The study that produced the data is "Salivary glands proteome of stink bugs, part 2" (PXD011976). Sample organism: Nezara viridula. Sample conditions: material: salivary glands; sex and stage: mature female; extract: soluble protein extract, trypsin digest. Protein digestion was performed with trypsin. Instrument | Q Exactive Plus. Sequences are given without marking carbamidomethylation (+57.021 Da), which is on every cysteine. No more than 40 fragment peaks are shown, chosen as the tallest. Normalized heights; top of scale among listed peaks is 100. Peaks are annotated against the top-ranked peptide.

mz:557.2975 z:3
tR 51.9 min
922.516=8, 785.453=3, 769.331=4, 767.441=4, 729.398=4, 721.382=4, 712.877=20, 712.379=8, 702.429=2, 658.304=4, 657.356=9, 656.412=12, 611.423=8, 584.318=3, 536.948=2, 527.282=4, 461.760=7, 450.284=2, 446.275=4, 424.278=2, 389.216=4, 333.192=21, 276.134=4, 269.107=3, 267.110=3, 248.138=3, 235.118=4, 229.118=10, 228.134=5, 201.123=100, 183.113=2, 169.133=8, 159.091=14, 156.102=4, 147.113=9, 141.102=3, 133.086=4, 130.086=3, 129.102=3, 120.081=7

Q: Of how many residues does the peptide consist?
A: Its length is 13 residues.

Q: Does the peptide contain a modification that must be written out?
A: Negative.

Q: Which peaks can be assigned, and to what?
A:
y1: 147.113
y2: 333.192
y3: 446.275
y5: 656.412
y6: 785.453
y7: 922.516
y7 2+: 461.760
y8 2+: 527.282
y10 2+: 657.356
y11 2+: 721.382
b2: 229.118
y1-H2O: 129.102
y1-NH3: 130.086
y6-H2O: 767.441
y11-H2O 2+: 712.379
y11-NH3 2+: 712.877
a2: 201.123
int(QF-CO): 248.138
int(HE): 267.110
int(MH): 269.107
int(QF): 276.134
int(IQF): 389.216
imm F: 120.081
imm W: 159.091

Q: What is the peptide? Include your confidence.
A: DIQFLMHEPIIWK (secure, 99%)